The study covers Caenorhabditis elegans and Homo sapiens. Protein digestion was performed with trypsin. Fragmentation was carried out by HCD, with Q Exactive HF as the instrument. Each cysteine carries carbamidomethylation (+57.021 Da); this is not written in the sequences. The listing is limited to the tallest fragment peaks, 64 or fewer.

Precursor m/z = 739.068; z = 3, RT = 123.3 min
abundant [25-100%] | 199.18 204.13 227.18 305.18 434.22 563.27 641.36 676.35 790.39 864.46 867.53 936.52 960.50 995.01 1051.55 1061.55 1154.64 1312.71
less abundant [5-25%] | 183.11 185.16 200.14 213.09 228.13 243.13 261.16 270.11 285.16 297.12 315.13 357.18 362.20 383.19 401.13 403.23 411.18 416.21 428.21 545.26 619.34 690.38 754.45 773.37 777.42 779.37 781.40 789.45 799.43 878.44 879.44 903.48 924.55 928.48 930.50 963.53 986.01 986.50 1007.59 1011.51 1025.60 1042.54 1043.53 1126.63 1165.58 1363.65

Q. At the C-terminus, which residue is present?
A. K, that is, lysine.

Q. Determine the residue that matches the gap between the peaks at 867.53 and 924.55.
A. A gap of 57.02 fits glycine (G), residue mass 57.02.

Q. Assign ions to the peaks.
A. 204.13 y2, 305.18 y3, 434.22 y4, 563.27 y5, 676.35 y6, 790.39 y7, 903.48 y8, 960.50 y9, 1061.55 y10, 995.01 y18 2+, 1051.55 y19 2+, 227.18 b2, 641.36 b5, 754.45 b6, 867.53 b7, 924.55 b8, 1025.60 b9, 1154.64 b10, 1312.71 b12, 416.21 y4-H2O, 545.26 y5-H2O, 773.37 y7-NH3, 1043.53 y10-H2O, 986.01 y18-H2O 2+, 986.50 y18-NH3 2+, 1042.54 y19-H2O 2+, 1007.59 b9-H2O, 619.34 b11-H2O 2+, 199.18 a2, 200.14 IN-CO internal, 228.13 IN internal, 243.13 LE internal, 285.16 GIN internal, 357.18 NLE internal

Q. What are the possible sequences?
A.
#1 ILEERILGTETGINLEETGK, probability 99%

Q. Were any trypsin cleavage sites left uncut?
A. 1 missed: after R5.

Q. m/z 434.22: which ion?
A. m/z 434.22 is due to y4, that is, the last 4 residues (ETGK), charge 1+.

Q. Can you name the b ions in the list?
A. b2, b5, b6, b7, b8, b9, b10 and b12.